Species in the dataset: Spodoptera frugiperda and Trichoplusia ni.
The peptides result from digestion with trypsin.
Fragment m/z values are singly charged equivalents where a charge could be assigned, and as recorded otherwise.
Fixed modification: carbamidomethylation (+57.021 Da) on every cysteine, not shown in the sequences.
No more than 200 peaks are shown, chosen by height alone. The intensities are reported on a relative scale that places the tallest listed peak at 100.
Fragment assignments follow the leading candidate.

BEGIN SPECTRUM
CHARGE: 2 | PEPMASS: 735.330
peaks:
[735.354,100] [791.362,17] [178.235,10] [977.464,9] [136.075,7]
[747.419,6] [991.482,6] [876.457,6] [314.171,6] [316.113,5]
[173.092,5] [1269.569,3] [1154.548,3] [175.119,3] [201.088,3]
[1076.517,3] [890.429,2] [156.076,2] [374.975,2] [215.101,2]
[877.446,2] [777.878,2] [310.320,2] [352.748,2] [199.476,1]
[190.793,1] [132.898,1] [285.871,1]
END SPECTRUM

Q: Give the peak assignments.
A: 136.075: imm. Y | 173.092: a2 | 175.119: y1 | 201.088: b2 | 316.113: b3 | 747.419: y6 | 876.457: y7 | 991.482: y8 | 1154.548: y9 | 1269.569: y10

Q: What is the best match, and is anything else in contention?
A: AEDYDETLQVMR
Probability correct: 99%

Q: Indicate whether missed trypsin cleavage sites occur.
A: No site was missed.

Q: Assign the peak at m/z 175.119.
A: Ion: y1. m/z: 175.119. Corresponds to the last residue (R), charge 1+.

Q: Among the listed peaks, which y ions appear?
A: y1, y6, y7, y8, y9 and y10.

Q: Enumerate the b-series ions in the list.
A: b2 and b3.